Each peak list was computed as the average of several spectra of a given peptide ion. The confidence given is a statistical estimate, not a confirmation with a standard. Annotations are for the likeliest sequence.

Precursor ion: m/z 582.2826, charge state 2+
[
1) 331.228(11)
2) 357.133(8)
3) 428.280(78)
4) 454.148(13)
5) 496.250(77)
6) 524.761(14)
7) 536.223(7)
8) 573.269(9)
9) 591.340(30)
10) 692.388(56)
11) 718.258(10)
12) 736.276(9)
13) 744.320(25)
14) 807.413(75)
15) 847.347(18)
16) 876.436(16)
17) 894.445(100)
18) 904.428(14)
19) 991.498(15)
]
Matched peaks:
- y3, 331.228
- b4, 357.133
- y4, 428.280
- b5-H2O, 454.148
- y9 2+, 496.250
- y10 2+, 524.761
- parent-H2O 2+, 573.269
- y5, 591.340
- y6, 692.388
- b7-H2O, 718.258
- b7, 736.276
- y7, 807.413
- y8-H2O, 876.436
- y8, 894.445
- y9, 991.498
Proposed sequence: DGPSDTYPLAK
How sure: 0.99
Other possibilities: none found
Calculated mass: 1162.5506 Da
Explained intensity: 89%
Backbone bonds with an ion: 8 of 10
Order not fixed by the main ion series: L9-K11

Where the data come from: The sample analysed here came from Zea mays. Fragmentation used: CID.